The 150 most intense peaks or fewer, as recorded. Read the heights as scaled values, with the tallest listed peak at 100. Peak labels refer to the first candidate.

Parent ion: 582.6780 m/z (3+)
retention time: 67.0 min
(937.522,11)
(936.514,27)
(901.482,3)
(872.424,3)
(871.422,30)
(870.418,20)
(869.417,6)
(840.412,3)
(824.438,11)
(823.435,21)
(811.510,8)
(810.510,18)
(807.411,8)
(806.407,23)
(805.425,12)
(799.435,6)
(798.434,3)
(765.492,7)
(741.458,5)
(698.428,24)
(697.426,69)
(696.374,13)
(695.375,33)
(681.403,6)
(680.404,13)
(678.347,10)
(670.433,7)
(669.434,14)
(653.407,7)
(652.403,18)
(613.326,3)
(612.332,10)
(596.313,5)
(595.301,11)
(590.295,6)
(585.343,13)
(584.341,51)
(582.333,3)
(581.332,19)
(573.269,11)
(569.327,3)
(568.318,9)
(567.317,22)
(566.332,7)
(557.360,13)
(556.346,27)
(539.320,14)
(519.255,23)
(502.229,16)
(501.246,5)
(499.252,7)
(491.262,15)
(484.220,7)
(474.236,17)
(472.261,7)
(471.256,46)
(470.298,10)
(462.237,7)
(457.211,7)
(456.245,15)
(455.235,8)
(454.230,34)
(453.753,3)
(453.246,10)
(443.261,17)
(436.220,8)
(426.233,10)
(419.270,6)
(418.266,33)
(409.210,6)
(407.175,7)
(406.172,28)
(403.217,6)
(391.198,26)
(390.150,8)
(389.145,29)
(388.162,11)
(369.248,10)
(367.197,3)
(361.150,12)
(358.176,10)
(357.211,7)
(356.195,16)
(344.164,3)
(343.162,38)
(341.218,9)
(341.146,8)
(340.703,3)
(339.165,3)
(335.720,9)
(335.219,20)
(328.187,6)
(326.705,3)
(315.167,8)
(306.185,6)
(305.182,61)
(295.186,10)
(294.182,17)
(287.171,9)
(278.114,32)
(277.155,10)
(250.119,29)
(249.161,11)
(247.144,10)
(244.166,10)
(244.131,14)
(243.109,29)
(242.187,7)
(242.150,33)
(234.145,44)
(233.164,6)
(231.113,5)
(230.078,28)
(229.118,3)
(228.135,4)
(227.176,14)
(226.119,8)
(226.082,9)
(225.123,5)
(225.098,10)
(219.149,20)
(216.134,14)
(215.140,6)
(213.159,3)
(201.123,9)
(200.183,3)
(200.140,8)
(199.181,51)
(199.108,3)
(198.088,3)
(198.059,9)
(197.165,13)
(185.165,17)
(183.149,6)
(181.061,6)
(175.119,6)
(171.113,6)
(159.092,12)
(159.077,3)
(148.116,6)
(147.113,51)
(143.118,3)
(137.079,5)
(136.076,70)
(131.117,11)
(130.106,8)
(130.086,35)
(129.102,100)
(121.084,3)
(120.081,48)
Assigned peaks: y1-H2O at 129.102, y1-NH3 at 130.086, y1-H2O+i at 130.106, Y immonium at 136.076, Y immonium+i at 137.079, y1 at 147.113, y1+i at 148.116, a2 at 199.181, a2+i at 200.183, y4-NH3(2+) at 201.123, y2-H2O at 216.134, b2 at 227.176, y2 at 234.145, y3-H2O at 287.171, y3 at 305.182, y3+i at 306.185, b6-NH3(2+) at 340.703, internal NLI at 341.218, internal DNL at 343.162, internal DNL+i at 344.164, internal IQN at 356.195, internal NYI at 391.198, y7-H2O(2+) at 403.217, internal QNY at 406.172, internal QNY+i at 407.175, y4 at 418.266, y4+i at 419.270, internal DNLI at 456.245, internal NYIA at 462.237, b4 at 470.298, internal IKDN at 471.256, internal IKDN+i at 472.261, internal IQNY at 519.255, a5 at 556.346, b5-H2O at 566.332, b5-NH3 at 567.317, b5-NH3+i at 568.318, b5 at 584.341, b5+i at 585.343, a6 at 669.434, a6+i at 670.433, y6-NH3 at 678.347, b6-NH3 at 680.404, b6-NH3+i at 681.403, y6 at 695.375, y6+i at 696.374, b6 at 697.426, b6+i at 698.428, y7-H2O at 805.425, y7-NH3 at 806.407, y7-NH3+i at 807.411, b7 at 810.510, b7+i at 811.510, y7 at 823.435, y7+i at 824.438, y8 at 936.514, y8+i at 937.522
Sequence: IIKDNLIIQNYIASK (high, 99%)
Theoretical neutral mass: 1745.0087 Da; Precursor mass error: +2.0 ppm; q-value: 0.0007

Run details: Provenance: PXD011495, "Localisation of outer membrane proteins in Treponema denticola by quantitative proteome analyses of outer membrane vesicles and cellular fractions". The sample was prepared from Treponema denticola ATCC 35405. Experimental condition: strain: ATCC 35405. Proteins were cut into peptides with trypsin. Instrument: Q Exactive; fragmentation: HCD.